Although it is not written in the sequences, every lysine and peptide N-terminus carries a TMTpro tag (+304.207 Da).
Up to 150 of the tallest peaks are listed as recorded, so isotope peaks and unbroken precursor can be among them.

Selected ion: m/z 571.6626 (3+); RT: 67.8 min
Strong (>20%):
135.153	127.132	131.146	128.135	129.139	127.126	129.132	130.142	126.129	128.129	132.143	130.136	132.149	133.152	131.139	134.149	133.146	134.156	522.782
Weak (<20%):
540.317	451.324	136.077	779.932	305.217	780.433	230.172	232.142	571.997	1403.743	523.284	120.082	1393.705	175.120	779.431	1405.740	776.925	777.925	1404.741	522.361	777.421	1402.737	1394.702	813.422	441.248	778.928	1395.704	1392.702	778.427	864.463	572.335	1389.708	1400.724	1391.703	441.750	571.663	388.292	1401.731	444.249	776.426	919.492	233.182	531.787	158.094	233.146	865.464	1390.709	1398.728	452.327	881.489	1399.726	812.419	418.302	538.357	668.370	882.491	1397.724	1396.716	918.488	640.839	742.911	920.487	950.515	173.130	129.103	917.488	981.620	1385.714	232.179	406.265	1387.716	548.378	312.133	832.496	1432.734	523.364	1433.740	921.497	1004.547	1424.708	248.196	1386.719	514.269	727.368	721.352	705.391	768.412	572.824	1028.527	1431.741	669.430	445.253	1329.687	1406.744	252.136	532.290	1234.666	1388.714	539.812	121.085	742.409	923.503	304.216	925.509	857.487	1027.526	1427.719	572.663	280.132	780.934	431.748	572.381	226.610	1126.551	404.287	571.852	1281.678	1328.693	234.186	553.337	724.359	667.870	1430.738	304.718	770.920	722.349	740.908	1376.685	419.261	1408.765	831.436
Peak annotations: 451.324 = y1+ +K, 522.361 = y2+ +A, 669.430 = y3+ +F, 832.496 = y4+ +Y, 1004.547 = y6+ +GD, 406.265 = b1+ +T, 553.337 = b2+ +F, 881.489 = b5+ +RGD, 441.248 = b5++, 522.782 = b6++ +Y, 864.463 = b5-NH3+, 1027.526 = b6-NH3+, 514.269 = b6-NH3++, 571.663 = p+++, 120.082 = imm. F, 136.077 = imm. Y, 305.217 = cleaved tag, 126.129 = tag reporter, 127.126 = tag reporter, 127.132 = tag reporter, 128.129 = tag reporter, 128.135 = tag reporter, 129.132 = tag reporter, 129.139 = tag reporter, 130.136 = tag reporter, 130.142 = tag reporter, 131.139 = tag reporter, 131.146 = tag reporter, 132.143 = tag reporter, 132.149 = tag reporter, 133.146 = tag reporter, 133.152 = tag reporter, 134.149 = tag reporter, 134.156 = tag reporter, 135.153 = tag reporter, 121.085 = imm. F isotope, 441.750 = b5++ isotope, 452.327 = y1+ isotope, 523.284 = b6++ isotope, 523.364 = y2+ isotope, 571.997 = p+++ isotope, 572.335 = p+++ 2nd isotope, 865.464 = b5-NH3+ isotope, 882.491 = b5+ isotope, 1028.527 = b6-NH3+ isotope
ID: TFRGDYFAK (confidence 0.99)
Monoisotopic mass: 1711.9543 Da | Precursor mass error: +6.8 ppm | Explained intensity: 77% | Cleavages seen: 7 of 8 | Source protein: Nectin-3 (Nectin3, Q9JLB9) | Observed mass: 1711.966 Da | Order taken from the database: G4-D5

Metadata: Species: Mus musculus. The proteins underwent trypsin digestion. Run on Orbitrap Exploris 480, fragmented with HCD.